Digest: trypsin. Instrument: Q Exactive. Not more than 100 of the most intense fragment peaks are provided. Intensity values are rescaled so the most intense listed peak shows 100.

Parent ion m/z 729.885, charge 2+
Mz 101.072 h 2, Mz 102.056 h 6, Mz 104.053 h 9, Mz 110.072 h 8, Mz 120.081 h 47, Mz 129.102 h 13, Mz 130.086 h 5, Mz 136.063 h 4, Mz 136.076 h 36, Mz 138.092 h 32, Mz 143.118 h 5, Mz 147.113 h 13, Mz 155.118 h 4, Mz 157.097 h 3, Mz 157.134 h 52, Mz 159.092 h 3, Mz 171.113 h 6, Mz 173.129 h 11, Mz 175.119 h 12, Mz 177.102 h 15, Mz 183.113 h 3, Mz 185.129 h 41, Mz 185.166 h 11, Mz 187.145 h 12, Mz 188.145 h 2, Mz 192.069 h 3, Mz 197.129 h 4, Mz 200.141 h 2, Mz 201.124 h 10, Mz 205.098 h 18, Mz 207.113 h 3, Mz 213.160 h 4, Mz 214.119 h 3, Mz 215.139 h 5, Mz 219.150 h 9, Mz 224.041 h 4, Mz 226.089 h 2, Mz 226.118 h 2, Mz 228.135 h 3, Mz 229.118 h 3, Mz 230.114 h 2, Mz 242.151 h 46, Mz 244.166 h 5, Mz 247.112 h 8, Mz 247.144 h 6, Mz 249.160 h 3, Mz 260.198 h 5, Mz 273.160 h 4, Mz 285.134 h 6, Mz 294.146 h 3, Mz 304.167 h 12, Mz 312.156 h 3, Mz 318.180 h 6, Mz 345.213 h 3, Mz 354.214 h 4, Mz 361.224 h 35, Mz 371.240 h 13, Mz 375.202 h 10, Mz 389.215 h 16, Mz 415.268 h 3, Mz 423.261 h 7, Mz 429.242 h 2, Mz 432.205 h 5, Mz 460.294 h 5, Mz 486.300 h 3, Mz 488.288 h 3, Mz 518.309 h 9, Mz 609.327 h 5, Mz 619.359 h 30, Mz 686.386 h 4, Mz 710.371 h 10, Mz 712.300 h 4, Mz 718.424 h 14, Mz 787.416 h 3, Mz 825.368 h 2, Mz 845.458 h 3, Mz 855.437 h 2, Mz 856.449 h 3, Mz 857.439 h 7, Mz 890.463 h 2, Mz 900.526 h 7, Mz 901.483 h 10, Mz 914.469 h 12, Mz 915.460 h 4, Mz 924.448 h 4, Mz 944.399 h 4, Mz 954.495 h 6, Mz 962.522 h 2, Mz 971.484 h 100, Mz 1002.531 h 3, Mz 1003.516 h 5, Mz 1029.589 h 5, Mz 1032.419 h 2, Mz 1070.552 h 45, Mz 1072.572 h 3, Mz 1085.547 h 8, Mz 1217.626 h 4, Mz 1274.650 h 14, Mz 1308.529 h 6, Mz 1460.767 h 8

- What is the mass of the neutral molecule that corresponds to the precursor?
  1457.755 Da. Working: subtract the proton mass 1.00728 from the m/z, then multiply by 2.

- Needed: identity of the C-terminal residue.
  Lysine, K.

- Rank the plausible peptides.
  ALGFVGGFTGEYIK
Match confidence: 0.99
Not ruled out: none found

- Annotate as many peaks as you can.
  102.056 -> E immonium; 120.081 -> F immonium; 129.102 -> y1-H2O; 130.086 -> y1-NH3; 136.076 -> Y immonium; 143.118 -> internal-LG-CO; 147.113 -> y1; 157.097 -> internal-VG; 157.134 -> a2; 171.113 -> internal-LG; 177.102 -> internal-GF-CO; 185.129 -> b2; 205.098 -> internal-GF; 214.119 -> internal-VGG; 219.150 -> internal-FV-CO; 242.151 -> b3; 247.144 -> internal-FV; 260.198 -> y2; 304.167 -> internal-GFV; 318.180 -> internal-LGF; 361.224 -> a4; 389.215 -> b4; 423.261 -> y3; 460.294 -> a5; 488.288 -> b5; 609.327 -> y5; 710.371 -> y6; 857.439 -> y7; 914.469 -> y8; 971.484 -> y9; 1070.552 -> y10; 1217.626 -> y11; 1274.650 -> y12

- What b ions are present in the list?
  b2, b3, b4 and b5.